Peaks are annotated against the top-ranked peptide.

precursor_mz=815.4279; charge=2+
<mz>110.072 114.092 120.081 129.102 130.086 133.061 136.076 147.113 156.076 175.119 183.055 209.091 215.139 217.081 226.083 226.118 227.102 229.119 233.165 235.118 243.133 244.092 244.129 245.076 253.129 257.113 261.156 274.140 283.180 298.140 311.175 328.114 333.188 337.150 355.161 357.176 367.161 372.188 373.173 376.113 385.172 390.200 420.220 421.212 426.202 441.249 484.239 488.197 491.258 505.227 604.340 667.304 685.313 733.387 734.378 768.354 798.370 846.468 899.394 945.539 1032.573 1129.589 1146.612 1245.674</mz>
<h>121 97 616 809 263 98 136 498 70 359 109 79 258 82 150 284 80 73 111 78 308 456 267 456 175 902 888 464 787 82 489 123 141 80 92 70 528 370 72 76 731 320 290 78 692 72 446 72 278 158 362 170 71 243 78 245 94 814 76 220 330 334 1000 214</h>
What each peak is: y1 175.119; y3 333.188; y4 420.220; y5 491.258; y6 604.340; y7 733.387; y8 846.468; y9 945.539; y10 1032.573; y11 1146.612; y12 1245.674; b2 257.113; b3 385.172; b4 484.239; b6 685.313; y11-NH3 1129.589; b3-H2O 367.161; b6-H2O 667.304; a1 114.092; a2 229.119; a3 357.176; internal LE-CO 215.139; internal LE 243.133; internal DQ 244.092
ID: [Formyl]-IDQVNSVLELASSAR (highly likely, 85%)
Modified residues: formylation on the N-terminus
Cleavages seen: 12 of 14
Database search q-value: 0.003
From protein: COP9 signalosome complex subunit 2 (LOC118275954, A0A2H1W8R0)
Position in protein: 403-417
Taxon: Spodoptera frugiperda
Order taken from the database: I1-D2, S13-A14

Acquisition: The study's record names Spodoptera frugiperda and Trichoplusia ni. Conditions of this sample: strain: Sf21; material: cells; extract: tryptic peptides, high pH reversed-phase prefractionated; method: MaxQuant Andromeda peak list, HCD FTMS. The sample was digested using trypsin. Fragment m/z values are singly charged equivalents where a charge could be assigned, and as recorded otherwise.